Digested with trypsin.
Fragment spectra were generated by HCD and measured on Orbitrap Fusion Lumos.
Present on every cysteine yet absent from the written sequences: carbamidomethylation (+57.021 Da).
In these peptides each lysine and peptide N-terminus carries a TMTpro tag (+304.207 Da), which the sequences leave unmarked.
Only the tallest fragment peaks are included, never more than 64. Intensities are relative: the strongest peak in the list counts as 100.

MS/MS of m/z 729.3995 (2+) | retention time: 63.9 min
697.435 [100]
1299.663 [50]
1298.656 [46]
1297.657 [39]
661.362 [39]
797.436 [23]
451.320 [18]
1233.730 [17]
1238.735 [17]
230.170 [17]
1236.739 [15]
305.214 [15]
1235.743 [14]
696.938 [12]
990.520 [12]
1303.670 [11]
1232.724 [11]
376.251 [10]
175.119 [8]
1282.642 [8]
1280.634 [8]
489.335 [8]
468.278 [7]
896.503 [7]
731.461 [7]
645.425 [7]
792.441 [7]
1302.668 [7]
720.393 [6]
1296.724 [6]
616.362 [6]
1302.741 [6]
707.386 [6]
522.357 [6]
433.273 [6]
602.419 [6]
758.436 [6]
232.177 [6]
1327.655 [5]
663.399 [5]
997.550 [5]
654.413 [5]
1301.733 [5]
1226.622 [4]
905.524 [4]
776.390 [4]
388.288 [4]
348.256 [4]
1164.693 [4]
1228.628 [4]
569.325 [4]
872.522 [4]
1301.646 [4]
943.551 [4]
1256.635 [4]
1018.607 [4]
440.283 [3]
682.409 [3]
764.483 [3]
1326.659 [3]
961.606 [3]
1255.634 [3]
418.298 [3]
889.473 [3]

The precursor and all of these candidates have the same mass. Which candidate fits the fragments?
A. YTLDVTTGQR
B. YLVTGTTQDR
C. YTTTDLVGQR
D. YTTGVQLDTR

A, i.e. YTLDVTTGQR. Series b and y, matched ions: 11 for A, 3 for B, 5 for C and 5 for D.

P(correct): 0.99
Interpreted peaks:
ion	m/z
y1	175.12
intact tag	305.21
a1	440.28
b1	468.28
b2	569.33
a3	654.41
y6	661.36
b3	682.41
precursor-H2O²⁺	720.39
y7	776.39
b4	797.44
y8	889.47
b5	896.50
y9	990.52
b6	997.55